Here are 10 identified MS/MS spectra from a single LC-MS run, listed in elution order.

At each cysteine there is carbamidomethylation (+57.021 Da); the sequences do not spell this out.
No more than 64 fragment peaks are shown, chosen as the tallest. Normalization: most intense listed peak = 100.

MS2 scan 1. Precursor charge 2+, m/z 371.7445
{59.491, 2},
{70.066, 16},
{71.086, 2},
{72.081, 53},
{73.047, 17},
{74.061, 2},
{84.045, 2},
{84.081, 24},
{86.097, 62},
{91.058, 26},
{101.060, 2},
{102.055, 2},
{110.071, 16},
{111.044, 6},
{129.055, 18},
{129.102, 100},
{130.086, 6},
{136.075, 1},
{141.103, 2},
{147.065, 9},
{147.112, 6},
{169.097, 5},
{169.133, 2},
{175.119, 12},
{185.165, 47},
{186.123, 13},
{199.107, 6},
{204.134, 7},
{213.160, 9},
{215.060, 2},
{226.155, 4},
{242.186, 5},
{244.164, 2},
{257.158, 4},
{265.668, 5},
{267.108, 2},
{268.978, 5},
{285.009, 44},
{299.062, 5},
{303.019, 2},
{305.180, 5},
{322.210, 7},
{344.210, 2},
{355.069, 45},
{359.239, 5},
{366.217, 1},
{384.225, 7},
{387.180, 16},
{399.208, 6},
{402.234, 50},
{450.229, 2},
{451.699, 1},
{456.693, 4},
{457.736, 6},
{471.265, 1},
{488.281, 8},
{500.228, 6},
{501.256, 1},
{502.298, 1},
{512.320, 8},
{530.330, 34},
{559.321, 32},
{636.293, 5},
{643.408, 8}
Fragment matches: 70.066 -> immonium P | 72.081 -> immonium V | 74.061 -> immonium T | 84.081 -> immonium K-NH3 | 86.097 -> immonium L/I | 129.102 -> y1-H2O | 130.086 -> y1-NH3 | 147.112 -> y1 | 185.165 -> a2 | 186.123 -> y2-H2O | 199.107 -> internal PT | 204.134 -> y2 | 213.160 -> b2 | 226.155 -> internal KP | 242.186 -> internal LK | 257.158 -> y5-NH3 2+ | 265.668 -> y5 2+ | 305.180 -> y3 | 322.210 -> y6 2+ | 384.225 -> y4-H2O | 402.234 -> y4 | 512.320 -> y5-H2O | 530.330 -> y5 | 643.408 -> y6
Possible peptides:
  VLKPTGK (confidence 0.99)
Modifications: none
Theoretical neutral mass: 741.4749 Da
Explained intensity: 60%

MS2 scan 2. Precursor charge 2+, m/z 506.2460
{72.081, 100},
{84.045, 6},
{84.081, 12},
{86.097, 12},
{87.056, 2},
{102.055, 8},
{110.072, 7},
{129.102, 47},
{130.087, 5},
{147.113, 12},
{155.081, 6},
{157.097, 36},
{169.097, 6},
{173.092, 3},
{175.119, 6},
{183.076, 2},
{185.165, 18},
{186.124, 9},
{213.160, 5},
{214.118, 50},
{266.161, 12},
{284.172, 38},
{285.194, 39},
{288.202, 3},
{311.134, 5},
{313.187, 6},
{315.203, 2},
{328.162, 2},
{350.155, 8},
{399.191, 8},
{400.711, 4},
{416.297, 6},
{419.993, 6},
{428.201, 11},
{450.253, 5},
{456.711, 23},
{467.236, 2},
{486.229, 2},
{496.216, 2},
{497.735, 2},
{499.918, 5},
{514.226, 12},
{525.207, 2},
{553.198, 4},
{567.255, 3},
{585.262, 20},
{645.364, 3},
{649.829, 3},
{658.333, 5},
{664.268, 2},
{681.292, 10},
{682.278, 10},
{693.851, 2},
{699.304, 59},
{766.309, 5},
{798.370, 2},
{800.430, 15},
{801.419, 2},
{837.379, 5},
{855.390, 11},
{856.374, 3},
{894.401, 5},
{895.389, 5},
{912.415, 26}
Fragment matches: 72.081 -> immonium V | 84.081 -> immonium K-NH3 | 87.056 -> immonium N | 110.072 -> immonium H | 129.102 -> a2 | 130.087 -> y1-NH3 | 147.113 -> y1 | 157.097 -> b2 | 186.124 -> a3 | 214.118 -> b3 | 266.161 -> y2-H2O | 284.172 -> y2 | 285.194 -> a4 | 313.187 -> b4 | 328.162 -> internal GGVN | 350.155 -> y6 2+ | 428.201 -> y8 2+ | 456.711 -> y9 2+ | 496.216 -> y4-H2O | 497.735 -> prec-NH3 2+ | 514.226 -> y4 | 567.255 -> y5-H2O | 585.262 -> y5 | 681.292 -> y6-H2O | 682.278 -> y6-NH3 | 699.304 -> y6 | 798.370 -> y7 | 837.379 -> y8-H2O | 855.390 -> y8 | 894.401 -> y9-H2O | 895.389 -> y9-NH3 | 912.415 -> y9
Possible peptides:
  VGGVNADDHK (confidence 0.99)
Modifications: none
Theoretical neutral mass: 1010.4781 Da
Explained intensity: 78%

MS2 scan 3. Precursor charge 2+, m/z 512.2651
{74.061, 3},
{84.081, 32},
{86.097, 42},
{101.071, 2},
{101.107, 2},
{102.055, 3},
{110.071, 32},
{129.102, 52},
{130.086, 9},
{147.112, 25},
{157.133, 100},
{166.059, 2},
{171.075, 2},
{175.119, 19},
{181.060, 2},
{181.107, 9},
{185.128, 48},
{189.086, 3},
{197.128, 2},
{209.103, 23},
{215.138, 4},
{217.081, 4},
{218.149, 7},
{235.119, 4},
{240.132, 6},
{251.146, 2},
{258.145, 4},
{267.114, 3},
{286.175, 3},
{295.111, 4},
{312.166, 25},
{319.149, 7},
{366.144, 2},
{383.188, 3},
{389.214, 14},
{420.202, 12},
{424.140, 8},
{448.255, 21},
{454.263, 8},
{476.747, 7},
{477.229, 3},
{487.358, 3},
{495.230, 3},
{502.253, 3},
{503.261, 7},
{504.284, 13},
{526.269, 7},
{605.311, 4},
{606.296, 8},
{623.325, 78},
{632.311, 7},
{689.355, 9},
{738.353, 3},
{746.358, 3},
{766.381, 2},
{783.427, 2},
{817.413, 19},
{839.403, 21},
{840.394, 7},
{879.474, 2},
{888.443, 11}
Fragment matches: 74.061 -> immonium T | 84.081 -> immonium K-NH3 | 86.097 -> immonium L/I | 101.071 -> immonium Q | 101.107 -> immonium K | 110.071 -> immonium H | 129.102 -> y1-H2O | 130.086 -> y1-NH3 | 147.112 -> y1 | 157.133 -> a2 | 185.128 -> b2 | 189.086 -> internal TD-CO | 197.128 -> internal LT-H2O | 215.138 -> internal LT | 217.081 -> internal TD | 235.119 -> internal PH | 258.145 -> y2-NH3 | 286.175 -> b3 | 312.166 -> y5 2+ | 383.188 -> b4-H2O | 389.214 -> y3 | 420.202 -> y7 2+ | 476.747 -> y8 2+ | 503.261 -> prec-H2O 2+ | 526.269 -> y4 | 606.296 -> y5-NH3 | 623.325 -> y5 | 738.353 -> y6 | 839.403 -> y7
Possible peptides:
  ALTDPHNQK (confidence 0.99)
Modifications: none
Theoretical neutral mass: 1022.5145 Da
Explained intensity: 72%

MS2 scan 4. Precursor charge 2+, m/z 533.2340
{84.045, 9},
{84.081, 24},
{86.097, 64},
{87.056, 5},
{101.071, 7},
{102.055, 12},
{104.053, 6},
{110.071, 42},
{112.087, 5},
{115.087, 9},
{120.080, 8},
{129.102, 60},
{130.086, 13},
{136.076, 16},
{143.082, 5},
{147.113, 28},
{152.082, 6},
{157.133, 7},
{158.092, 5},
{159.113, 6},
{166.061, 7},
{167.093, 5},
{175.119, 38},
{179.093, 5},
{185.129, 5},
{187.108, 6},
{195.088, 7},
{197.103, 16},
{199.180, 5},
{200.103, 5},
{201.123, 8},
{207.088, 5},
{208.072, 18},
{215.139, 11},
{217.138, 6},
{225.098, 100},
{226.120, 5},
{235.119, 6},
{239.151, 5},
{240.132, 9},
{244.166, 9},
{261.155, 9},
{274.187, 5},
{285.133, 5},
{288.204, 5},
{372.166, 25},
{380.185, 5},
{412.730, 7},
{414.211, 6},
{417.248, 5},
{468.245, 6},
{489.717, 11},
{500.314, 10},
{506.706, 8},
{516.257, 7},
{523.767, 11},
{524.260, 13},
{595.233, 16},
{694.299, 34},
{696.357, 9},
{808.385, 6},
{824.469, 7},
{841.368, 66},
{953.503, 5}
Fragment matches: 84.045 -> immonium E-H2O | 102.055 -> immonium E | 104.053 -> immonium M | 110.071 -> immonium H | 112.087 -> immonium R-NH3 | 120.080 -> immonium F | 158.092 -> y1-NH3 | 175.119 -> y1 | 197.103 -> a2 | 207.088 -> b2-H2O | 225.098 -> b2 | 285.133 -> internal HF | 372.166 -> b3 | 489.717 -> y7 2+ | 595.233 -> y4 | 694.299 -> y5 | 841.368 -> y6
Possible peptides:
  SHFVMCER (confidence 0.99)
Modifications: only the fixed ones
Theoretical neutral mass: 1064.4532 Da
Explained intensity: 45%

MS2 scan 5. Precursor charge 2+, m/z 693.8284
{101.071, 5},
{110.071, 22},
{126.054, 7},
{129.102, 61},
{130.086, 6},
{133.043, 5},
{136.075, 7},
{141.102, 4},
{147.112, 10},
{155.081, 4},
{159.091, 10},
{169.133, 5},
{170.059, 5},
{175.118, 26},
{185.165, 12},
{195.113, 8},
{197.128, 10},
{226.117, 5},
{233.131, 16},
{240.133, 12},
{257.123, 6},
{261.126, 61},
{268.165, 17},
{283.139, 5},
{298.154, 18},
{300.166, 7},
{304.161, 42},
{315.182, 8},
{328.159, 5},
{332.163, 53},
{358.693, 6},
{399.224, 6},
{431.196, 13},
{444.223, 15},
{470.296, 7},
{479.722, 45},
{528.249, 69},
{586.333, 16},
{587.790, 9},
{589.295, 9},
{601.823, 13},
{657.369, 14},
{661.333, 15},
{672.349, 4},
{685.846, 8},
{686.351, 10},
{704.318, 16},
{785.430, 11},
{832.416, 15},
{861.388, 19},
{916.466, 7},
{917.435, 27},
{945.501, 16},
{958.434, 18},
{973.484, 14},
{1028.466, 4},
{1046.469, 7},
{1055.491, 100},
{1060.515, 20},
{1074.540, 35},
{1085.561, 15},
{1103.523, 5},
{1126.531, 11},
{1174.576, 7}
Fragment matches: 133.043 -> immonium C(cam) | 175.118 -> y1 | 195.113 -> internal PP | 197.128 -> b2-CH4SO | 226.117 -> internal PAG | 233.131 -> a2 | 261.126 -> b2 | 268.165 -> b3-CH4SO | 332.163 -> b3 | 431.196 -> y8 2+ | 479.722 -> y9 2+ | 528.249 -> y10 2+ | 861.388 -> y8 | 958.434 -> y9 | 1055.491 -> y10 | 1126.531 -> y11
Possible peptides:
  M[Oxidation]LAPPPAGAECTR (confidence 0.90)
Modifications: oxidation on M1
Theoretical neutral mass: 1385.6432 Da
Explained intensity: 45%
Probably mixed in: VIKEPETEWQK [z=2] - 147.112 -> y1 | 470.296 -> b4 | 917.435 -> y7 | 1046.469 -> y8 | 1174.576 -> y9

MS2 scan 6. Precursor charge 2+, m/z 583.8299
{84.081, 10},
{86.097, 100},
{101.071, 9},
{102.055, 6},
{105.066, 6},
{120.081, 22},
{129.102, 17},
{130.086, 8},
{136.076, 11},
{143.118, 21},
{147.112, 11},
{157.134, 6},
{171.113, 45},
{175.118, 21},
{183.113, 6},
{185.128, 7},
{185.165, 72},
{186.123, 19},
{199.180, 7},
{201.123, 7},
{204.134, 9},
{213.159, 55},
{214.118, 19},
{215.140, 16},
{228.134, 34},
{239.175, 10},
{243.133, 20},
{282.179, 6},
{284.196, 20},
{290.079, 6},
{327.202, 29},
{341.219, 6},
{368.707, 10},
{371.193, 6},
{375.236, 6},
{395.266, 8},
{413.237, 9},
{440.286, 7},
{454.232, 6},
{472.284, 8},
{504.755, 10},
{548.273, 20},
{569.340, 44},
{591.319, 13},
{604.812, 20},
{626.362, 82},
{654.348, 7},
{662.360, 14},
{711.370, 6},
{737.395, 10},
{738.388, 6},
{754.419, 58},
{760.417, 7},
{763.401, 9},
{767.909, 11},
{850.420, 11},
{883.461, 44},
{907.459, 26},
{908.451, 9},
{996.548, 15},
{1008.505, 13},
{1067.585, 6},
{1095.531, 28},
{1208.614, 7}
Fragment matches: 86.097 -> immonium L/I | 101.071 -> immonium Q | 102.055 -> immonium E | 143.118 -> a2 | 157.134 -> internal AL-CO | 171.113 -> b2 | 175.118 -> y1 | 183.113 -> internal SL-H2O | 185.128 -> internal AL | 201.123 -> internal SL | 215.140 -> internal LE-CO | 243.133 -> internal LE | 284.196 -> b3 | 368.707 -> y7-H2O 2+ | 371.193 -> internal LEQ | 375.236 -> y3 | 413.237 -> b4 | 472.284 -> y4 | 569.340 -> y5 | 626.362 -> y6 | 737.395 -> y7-NH3 | 754.419 -> y7 | 883.461 -> y8 | 996.548 -> y9 | 1067.585 -> y10
Possible peptides:
  VALEQGPPSLR (confidence 0.99)
Modifications: none
Theoretical neutral mass: 1165.6455 Da
Explained intensity: 50%
Probably mixed in: VLLNVISTGSTASSNKR [z=3] - 213.159 -> b2 | 440.286 -> b4 | 591.319 -> y5 | 662.360 -> y6 | 763.401 -> y7 | 907.459 -> y9 | 1008.505 -> y10 | 1095.531 -> y11 | 1208.614 -> y12

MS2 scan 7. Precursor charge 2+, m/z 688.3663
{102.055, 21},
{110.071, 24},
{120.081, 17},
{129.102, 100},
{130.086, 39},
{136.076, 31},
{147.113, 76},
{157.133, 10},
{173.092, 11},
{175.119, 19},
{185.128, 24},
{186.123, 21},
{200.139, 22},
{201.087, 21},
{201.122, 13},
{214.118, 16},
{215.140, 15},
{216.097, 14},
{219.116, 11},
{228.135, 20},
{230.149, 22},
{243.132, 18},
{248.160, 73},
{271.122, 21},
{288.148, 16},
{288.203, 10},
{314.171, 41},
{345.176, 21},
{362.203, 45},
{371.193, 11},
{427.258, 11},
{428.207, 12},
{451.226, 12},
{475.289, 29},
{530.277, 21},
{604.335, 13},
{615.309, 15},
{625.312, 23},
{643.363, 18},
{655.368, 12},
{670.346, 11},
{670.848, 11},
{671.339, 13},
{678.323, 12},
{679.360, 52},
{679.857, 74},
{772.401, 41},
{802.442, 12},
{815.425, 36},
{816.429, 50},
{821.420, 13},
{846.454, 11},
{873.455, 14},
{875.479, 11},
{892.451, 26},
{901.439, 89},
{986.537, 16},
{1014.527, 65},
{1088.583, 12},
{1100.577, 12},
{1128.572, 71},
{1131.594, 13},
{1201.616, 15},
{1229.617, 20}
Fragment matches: 102.055 -> immonium E | 129.102 -> y1-H2O | 130.086 -> y1-NH3 | 147.113 -> y1 | 200.139 -> internal LN-CO | 215.140 -> internal IE-CO | 216.097 -> internal NT | 228.135 -> internal LN | 230.149 -> y2-H2O | 243.132 -> internal IE | 248.160 -> y2 | 271.122 -> b2-NH3 | 288.148 -> b2 | 345.176 -> y3-NH3 | 362.203 -> y3 | 451.226 -> b7 2+ | 475.289 -> y4 | 530.277 -> b4 | 604.335 -> y5 | 615.309 -> b10 2+ | 643.363 -> b5 | 679.360 -> prec-H2O 2+ | 679.857 -> prec-NH3 2+ | 772.401 -> b6 | 846.454 -> y7 | 873.455 -> a7 | 901.439 -> b7 | 986.537 -> a8 | 1014.527 -> b8 | 1088.583 -> y9 | 1100.577 -> a9 | 1128.572 -> b9 | 1201.616 -> a10 | 1229.617 -> b10
Possible peptides:
  MRIELEELNTK (confidence 0.99)
Modifications: none
Theoretical neutral mass: 1374.7177 Da
Explained intensity: 67%

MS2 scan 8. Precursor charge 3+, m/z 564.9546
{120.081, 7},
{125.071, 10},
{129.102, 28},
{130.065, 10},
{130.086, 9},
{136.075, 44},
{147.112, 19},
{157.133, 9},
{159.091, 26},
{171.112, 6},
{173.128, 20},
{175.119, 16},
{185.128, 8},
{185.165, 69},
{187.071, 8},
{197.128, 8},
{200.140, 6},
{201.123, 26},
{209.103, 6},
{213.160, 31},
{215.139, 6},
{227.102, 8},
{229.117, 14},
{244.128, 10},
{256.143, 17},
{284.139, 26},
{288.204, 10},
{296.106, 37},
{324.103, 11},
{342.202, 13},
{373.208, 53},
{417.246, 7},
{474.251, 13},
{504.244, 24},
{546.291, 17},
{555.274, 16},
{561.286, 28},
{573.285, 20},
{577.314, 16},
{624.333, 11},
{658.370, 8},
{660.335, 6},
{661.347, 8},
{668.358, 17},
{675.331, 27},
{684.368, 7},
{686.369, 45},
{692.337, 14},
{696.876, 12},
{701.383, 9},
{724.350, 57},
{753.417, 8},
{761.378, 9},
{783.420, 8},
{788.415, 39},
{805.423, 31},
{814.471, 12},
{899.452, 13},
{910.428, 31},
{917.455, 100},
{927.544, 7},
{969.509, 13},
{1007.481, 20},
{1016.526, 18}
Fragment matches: 129.102 -> y1-H2O | 130.086 -> y1-NH3 | 136.075 -> immonium Y | 147.112 -> y1 | 159.091 -> immonium W | 227.102 -> b2-NH3 | 229.117 -> y4-NH3 2+ | 244.128 -> b2 | 373.208 -> y3 | 474.251 -> y4 | 504.244 -> y8 2+ | 555.274 -> b5-H2O | 561.286 -> y5 | 573.285 -> b5 | 668.358 -> b6-H2O | 686.369 -> b6 | 724.350 -> y6 | 783.420 -> b7 | 910.428 -> y7 | 969.509 -> b8 | 1007.481 -> y8
Possible peptides:
  KDIESLPWYSTPEK (confidence 0.99)
Modifications: none
Theoretical neutral mass: 1691.8407 Da
Explained intensity: 40%
Probably mixed in: IVELEEELR [z=2] - 175.119 -> y1 | 213.160 -> b2 | 288.204 -> y2 | 342.202 -> b3 | 417.246 -> y3 | 675.331 -> y5 | 788.415 -> y6 | 917.455 -> y7 | 1016.526 -> y8

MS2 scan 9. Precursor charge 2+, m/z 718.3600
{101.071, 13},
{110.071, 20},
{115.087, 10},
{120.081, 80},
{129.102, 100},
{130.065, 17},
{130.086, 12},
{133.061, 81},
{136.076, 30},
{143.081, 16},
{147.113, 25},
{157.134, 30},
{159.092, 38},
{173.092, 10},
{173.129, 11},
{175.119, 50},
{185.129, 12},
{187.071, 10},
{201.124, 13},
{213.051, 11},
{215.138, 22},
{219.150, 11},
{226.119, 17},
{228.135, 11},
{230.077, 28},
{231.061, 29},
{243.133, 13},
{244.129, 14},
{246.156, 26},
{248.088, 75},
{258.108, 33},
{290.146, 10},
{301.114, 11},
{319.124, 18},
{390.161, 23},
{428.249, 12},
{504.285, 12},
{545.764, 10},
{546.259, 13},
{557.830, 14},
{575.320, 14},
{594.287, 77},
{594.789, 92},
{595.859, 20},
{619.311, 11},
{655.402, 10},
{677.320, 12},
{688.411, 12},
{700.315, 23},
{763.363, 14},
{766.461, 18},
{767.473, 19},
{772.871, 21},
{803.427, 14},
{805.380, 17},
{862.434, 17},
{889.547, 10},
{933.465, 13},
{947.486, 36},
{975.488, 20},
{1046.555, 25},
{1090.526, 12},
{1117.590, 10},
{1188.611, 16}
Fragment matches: 120.081 -> immonium F | 133.061 -> y1 | 157.134 -> a2 | 185.129 -> b2 | 226.119 -> internal SGV-H2O | 228.135 -> internal GVA | 230.077 -> y2-H2O | 231.061 -> y2-NH3 | 244.129 -> internal SGV | 248.088 -> y2 | 258.108 -> internal AAD | 301.114 -> y3-H2O | 319.124 -> y3 | 390.161 -> y4 | 428.249 -> b4 | 504.285 -> internal IKDF | 546.259 -> y6 | 575.320 -> b5 | 688.411 -> b6 | 803.427 -> b7 | 947.486 -> b9 | 1046.555 -> b10 | 1117.590 -> b11 | 1188.611 -> b12
Possible peptides:
  AIKDFLDSGVAADN (confidence 0.99)
Modifications: none
Theoretical neutral mass: 1434.6991 Da
Explained intensity: 41%

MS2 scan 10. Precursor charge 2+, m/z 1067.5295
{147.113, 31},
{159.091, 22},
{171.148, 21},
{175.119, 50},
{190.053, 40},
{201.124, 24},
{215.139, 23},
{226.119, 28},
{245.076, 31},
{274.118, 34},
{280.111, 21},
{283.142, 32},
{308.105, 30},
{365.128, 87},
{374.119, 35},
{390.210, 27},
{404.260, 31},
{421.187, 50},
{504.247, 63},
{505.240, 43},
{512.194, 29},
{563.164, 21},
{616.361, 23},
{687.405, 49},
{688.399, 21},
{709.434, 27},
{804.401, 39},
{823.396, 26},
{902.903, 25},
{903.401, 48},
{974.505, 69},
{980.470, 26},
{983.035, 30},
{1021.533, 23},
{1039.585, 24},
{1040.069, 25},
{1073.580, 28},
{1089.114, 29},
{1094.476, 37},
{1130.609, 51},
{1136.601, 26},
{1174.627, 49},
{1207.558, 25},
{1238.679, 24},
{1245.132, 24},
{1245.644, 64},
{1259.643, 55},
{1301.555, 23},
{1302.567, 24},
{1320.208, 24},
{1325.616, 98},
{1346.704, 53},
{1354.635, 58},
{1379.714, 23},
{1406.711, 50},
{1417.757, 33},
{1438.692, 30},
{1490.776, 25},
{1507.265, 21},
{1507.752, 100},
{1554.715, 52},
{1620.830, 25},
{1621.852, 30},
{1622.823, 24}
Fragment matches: 159.091 -> immonium W | 175.119 -> y1 | 390.210 -> y4 | 505.240 -> y5 | 804.401 -> y7 | 974.505 -> y9 | 1073.580 -> y10 | 1174.627 -> y11 | 1245.644 -> y12 | 1346.704 -> y13 | 1417.757 -> y14
Possible peptides:
  VASEDSGAATATVGLWIDAGSR (confidence 0.90)
Modifications: none
Theoretical neutral mass: 2133.0338 Da
Explained intensity: 20%
Probably mixed in: GFCFITFESEQVANELLK [z=2] - 147.113 -> y1 | 365.128 -> b3 | 512.194 -> b4 | 687.405 -> y6 | 1130.609 -> y10 | 1259.643 -> y11 | 1406.711 -> y12

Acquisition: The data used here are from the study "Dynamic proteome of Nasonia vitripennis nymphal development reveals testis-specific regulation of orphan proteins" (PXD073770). Taxonomy: Nasonia vitripennis. Proteins were digested with trypsin. Source instrument: Q Exactive HF.